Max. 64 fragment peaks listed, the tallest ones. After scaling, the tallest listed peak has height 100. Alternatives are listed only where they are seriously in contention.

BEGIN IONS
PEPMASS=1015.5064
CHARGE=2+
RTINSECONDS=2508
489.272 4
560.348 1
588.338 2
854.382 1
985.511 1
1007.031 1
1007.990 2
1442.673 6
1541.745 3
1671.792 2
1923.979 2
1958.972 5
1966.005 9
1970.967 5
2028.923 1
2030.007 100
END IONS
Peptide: FVLEVPKEYAPYQGM[Oxidation]SR
How sure: 60%
Runners-up: another sequence or form [40%]
Assigned peaks: b4 489.272; a5 560.348; b5 588.338; y7 854.382; y12 1442.673; y13 1541.745; precursor 2030.007

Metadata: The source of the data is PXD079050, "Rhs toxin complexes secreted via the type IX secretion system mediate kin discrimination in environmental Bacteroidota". The sample was taken from Chryseobacterium nematophagum. Experimental condition: material: culture supernatant (secreted proteins); genotype: wild type; time: overnight culture; extract: TCA precipitation. Digestion of the proteins employed trypsin. Spectra from timsTOF HT.